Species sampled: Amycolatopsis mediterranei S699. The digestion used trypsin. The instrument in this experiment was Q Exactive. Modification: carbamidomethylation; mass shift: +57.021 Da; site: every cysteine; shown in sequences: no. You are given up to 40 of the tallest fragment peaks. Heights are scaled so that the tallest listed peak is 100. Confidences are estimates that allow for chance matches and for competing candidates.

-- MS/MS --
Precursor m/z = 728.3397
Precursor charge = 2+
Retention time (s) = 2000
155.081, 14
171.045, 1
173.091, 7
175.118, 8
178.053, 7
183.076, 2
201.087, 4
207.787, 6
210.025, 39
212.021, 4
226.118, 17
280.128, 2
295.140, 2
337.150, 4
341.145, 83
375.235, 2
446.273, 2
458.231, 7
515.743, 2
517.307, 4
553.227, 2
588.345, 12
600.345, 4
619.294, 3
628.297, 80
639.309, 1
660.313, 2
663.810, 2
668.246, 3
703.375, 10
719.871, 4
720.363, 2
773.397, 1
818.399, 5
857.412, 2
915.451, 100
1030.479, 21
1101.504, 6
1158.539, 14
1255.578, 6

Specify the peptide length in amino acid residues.
Number of residues: 15.

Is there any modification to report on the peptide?
No modifications to list.

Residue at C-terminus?
That is arginine (R).

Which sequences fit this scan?
EAPGADPDDAAATVR (very strong, 99%)

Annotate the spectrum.
915.451 [y9+], 341.145 [internal PGAD], 628.297 [y13++], 1030.479 [y10+], 226.118 [internal APG], 155.081 [internal PG], 1158.539 [y12+], 588.345 [y6+], 703.375 [y7+], 175.118 [y1+], 173.091 [a2+], 458.231 [y9++], 1101.504 [y11+], 1255.578 [y13+], 818.399 [y8+], 517.307 [y5+], 337.150 [b4-H2O+], 201.087 [b2+], 619.294 [y13-H2O++], 663.810 [y14++], 375.235 [y3+], 446.273 [y4+], 280.128 [b3-H2O+], 515.743 [y10++], 183.076 [b2-H2O+], 553.227 [internal PGADPD]